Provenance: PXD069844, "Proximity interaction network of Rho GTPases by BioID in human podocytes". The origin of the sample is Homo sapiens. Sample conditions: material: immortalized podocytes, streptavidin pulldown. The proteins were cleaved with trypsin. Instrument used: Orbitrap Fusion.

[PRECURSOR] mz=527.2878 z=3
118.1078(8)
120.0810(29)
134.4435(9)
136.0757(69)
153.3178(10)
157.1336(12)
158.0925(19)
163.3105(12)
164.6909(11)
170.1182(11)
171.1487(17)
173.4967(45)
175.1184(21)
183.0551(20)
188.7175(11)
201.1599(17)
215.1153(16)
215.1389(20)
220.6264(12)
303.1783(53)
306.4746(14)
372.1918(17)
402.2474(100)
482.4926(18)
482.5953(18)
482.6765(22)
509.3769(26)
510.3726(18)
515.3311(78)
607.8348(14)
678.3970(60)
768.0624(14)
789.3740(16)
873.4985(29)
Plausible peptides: {"ELFVNADLYIVAGR": 0.90}
PTMs: none
Molecular formula: C73H114N18O21
Calculated mass: 1578.8406 Da
Mass error: +0.6 ppm
Explained intensity: 58%
Backbone bonds with an ion: 6 of 13
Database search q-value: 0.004
Source protein: ATP-binding cassette sub-family F member 1 (ABCF1, Q8NE71)
Position in protein: 317-330
Organism: Homo sapiens
Observed mass: 1578.842 Da
Residues whose order the peaks leave open: E1-D7, A12-G13
Identified fragments:
- imm F, 120.0810
- imm Y, 136.0757
- y1-NH3+, 158.0925
- y1+, 175.1184
- y2-NH3+, 215.1153
- a2+, 215.1389
- y3+, 303.1783
- b3-H2O+, 372.1918
- y4+, 402.2474
- y5+, 515.3311
- y6+, 678.3970
- b7+, 789.3740